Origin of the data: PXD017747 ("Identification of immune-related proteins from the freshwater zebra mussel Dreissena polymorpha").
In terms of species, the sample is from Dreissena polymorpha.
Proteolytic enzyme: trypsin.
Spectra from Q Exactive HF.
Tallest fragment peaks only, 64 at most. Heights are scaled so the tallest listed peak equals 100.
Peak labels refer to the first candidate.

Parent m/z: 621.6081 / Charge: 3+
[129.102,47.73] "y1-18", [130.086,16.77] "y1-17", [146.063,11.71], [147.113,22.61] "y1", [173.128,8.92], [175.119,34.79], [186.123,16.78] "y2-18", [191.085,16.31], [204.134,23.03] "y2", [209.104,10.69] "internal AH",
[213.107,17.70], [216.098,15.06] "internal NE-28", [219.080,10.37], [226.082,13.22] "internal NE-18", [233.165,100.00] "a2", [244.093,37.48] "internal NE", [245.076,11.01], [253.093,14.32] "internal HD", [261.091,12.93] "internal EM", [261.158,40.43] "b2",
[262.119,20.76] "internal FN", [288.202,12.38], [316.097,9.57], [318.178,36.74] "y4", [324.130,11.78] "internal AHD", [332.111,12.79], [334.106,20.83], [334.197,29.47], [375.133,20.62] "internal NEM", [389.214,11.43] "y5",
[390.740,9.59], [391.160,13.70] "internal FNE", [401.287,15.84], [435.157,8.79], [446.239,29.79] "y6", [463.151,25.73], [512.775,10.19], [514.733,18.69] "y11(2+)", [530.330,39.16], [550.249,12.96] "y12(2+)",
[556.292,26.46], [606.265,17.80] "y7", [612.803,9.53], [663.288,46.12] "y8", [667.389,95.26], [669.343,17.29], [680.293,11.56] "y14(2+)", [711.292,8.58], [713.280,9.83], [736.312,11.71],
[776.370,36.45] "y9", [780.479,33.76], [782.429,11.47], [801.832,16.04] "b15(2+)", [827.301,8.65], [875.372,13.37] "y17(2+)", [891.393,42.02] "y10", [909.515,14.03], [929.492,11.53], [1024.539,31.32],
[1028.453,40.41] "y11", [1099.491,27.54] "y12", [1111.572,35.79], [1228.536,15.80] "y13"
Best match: IFNEMEAHDLGC(cam)GAGGGK [very strong]
Molecular formula: C77H119N23O27S2
Error: -3.4 ppm
Explained intensity: 56%
Bond coverage: 16 of 17
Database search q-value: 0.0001
Measured neutral mass: 1861.802 Da
Stretches of unproven order: N3-E4